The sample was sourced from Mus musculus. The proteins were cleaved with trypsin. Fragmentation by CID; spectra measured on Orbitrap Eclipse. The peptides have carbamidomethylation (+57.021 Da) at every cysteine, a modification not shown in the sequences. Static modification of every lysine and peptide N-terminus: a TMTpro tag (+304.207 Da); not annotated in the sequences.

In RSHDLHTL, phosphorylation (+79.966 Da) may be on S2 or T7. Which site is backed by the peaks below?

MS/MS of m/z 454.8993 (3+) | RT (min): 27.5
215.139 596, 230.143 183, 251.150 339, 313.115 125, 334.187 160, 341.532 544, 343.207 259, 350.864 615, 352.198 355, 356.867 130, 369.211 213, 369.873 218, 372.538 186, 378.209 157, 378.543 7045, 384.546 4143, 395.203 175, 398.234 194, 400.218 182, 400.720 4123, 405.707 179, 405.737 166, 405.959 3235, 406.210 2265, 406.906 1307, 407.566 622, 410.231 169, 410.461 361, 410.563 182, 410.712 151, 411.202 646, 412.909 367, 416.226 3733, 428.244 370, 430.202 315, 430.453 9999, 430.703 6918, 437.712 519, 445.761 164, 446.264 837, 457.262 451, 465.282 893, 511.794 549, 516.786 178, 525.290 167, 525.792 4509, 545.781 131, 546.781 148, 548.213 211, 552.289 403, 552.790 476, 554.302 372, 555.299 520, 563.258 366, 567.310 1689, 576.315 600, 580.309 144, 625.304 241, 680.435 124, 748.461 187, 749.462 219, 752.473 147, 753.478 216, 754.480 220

The observation of b4(2+) at 400.720, b5(2+) at 457.262 and b6(2+) at 525.792 is consistent with T7 and inconsistent with S2. The modification is placed on T7, which gives RSHDLHT[+79.9663]L.

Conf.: very high, 99%
Labelled peaks:
215.139,y2-H3PO4
313.115,y2
343.207,b3(2+)
352.198,y3-H3PO4
400.720,b4(2+)
457.262,b5(2+)
465.282,y4-H3PO4
516.786,b6-H2O(2+)
525.792,b6(2+)
563.258,y4
567.310,b7-H3PO4(2+)
580.309,y5-H3PO4